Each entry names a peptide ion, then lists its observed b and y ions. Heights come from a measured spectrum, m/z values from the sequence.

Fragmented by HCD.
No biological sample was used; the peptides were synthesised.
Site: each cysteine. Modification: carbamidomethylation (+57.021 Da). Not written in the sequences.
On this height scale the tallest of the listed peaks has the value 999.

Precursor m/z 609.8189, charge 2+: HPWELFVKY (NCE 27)
182.081	135	y1
235.119	580	b2
310.176	594	y2
405.700	13	b6 2+
409.245	95	y3
421.198	27	b3
519.282	81	b8 2+
541.289	729	y8 2+
550.241	40	b4
556.313	67	y4
663.325	122	b5
669.397	40	y5
798.440	67	y6
810.393	459	b6
909.462	999	b7
984.519	283	y7
1037.557	40	b8
1081.572	391	y8

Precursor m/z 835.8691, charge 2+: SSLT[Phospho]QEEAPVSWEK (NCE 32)
147.113	170	y1
175.071	130	b2
276.155	210	y2
462.235	220	y3
549.267	549	y4
648.335	70	y5
745.388	999	y6
816.425	559	y7
945.468	609	y8
1074.510	559	y9
1202.569	220	y10

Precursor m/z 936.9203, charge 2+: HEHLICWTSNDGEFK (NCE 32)
147.113	200	y1
267.109	999	b2
294.181	729	y2
404.168	270	b3
480.245	619	y4
517.252	559	b4
595.272	190	y5
630.336	500	b5
709.315	150	y6
725.812	120	b12 2+
790.366	230	b6
796.347	330	y7
803.870	450	y13 2+
897.395	400	y8
976.446	150	b7
1077.493	90	b8
1083.474	350	y9
1243.505	849	y10
1356.589	799	y11
1393.595	160	b11
1450.617	60	b12
1469.673	390	y12
1579.659	180	b13
1606.732	470	y13

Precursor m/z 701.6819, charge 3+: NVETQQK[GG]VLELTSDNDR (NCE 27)
175.119	100	y1
214.119	320	b2
290.146	20	y2
343.161	150	b3
404.189	150	y3
444.209	50	b4
471.736	70	b7 2+
519.216	160	y4
521.270	40	b8 2+
572.267	50	b5
577.812	30	b9 2+
606.248	509	y5
642.333	50	b10 2+
700.326	70	b6
702.360	140	y11 2+
707.295	999	y6
766.389	40	y12 2+
820.380	589	y7
830.418	40	y13 2+
880.942	130	y14 2+
942.464	110	b7
945.464	220	y15 2+
949.422	619	y8
1041.532	110	b8
1062.506	549	y9
1161.575	200	y10
1283.659	50	b10
1403.713	60	y11

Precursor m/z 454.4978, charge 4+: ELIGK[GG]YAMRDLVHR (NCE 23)
156.593	10	y2 2+
175.119	20	y1
243.134	90	b2
262.669	30	y4 2+
312.178	80	y2
333.184	30	y8 3+
387.538	100	y9 3+
398.233	20	y6 2+
411.246	30	y3
463.753	210	y7 2+
468.251	250	y10 3+
468.915	80	b11 3+
487.258	999	y11 3+
499.272	360	y8 2+
524.330	10	y4
524.952	669	y12 3+
562.647	50	y13 3+
580.803	589	y9 2+
646.327	20	b10 2+
701.872	40	y10 2+
702.869	20	b11 2+
730.383	100	y11 2+

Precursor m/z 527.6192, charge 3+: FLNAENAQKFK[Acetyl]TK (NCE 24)
248.160	10	y2
261.160	100	b2
375.203	20	b3
503.788	20	y8 2+
568.309	60	y9 2+
603.828	110	y10 2+
660.849	999	y11 2+
693.429	10	y5
717.391	180	y12 2+
821.488	10	y6
1006.568	10	y8

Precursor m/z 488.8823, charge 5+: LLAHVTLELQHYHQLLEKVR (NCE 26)
175.119	136	y1
227.175	318	b2
274.187	91	y2
402.282	182	y3
435.271	272	b4
441.582	227	y10 3+
443.279	45	y7 2+
484.269	136	y11 3+
511.809	227	y8 2+
521.963	409	y12 3+
531.325	681	y4
561.970	227	b14 3+
564.978	409	y13 3+
593.341	454	y9 2+
602.672	545	y14 3+
636.355	954	y15 3+
637.360	91	b16 3+
644.409	590	y5
661.870	636	y10 2+
669.378	999	y16 3+
715.064	182	y17 3+
725.899	182	y11 2+
738.743	45	y18 3+
757.493	272	y6
782.441	272	y12 2+
846.963	272	y13 2+
877.514	91	b8
903.505	182	y14 2+

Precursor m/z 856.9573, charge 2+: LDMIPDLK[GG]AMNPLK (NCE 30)
147.113	30	y1
229.118	230	b2
260.197	10	y2
357.250	90	y3
360.159	679	b3
471.293	60	y4
473.243	60	b4
514.800	20	y8 2+
572.313	10	y9 2+
602.333	40	y5
620.840	679	y10 2+
673.370	110	y6
677.382	70	y11 2+
800.415	20	y13 2+
915.508	70	y7
1028.592	70	y8
1143.619	50	y9
1240.672	999	y10
1353.756	20	y11

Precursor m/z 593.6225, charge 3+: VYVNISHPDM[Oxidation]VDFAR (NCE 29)
175.119	80	y1
246.156	10	y2
263.139	579	b2
362.207	40	b3
393.224	190	y3
435.195	20	y7 2+
483.721	90	y8 2+
508.251	40	y4
552.251	200	y9 2+
589.334	60	b5
595.767	230	y10 2+
607.320	30	y5
652.309	170	y11 2+
709.330	639	y12 2+
754.355	70	y6
758.864	999	y13 2+
840.396	370	y14 2+
869.382	50	y7
966.435	679	y8
1103.494	80	y9
1190.526	90	y10

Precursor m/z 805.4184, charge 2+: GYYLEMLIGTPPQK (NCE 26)
147.113	30	y1
221.092	50	b2
275.171	10	y2
372.224	70	y3
384.155	250	b3
469.277	999	y4
497.239	70	b4
570.325	140	y5
626.282	80	b5
627.346	450	y6
740.430	340	y7
757.323	120	b6
853.514	190	y8
870.407	180	b7
983.491	90	b8
984.555	240	y9
1040.512	30	b9
1113.597	270	y10
1141.560	60	b10
1226.681	120	y11
1389.745	20	y12

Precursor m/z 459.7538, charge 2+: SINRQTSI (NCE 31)
132.102	190	y1
201.123	190	b2
219.134	240	y2
416.238	40	y7 2+
471.267	130	b4
599.326	110	b5
604.341	60	y5
700.374	260	b6
718.384	999	y6
787.406	180	b7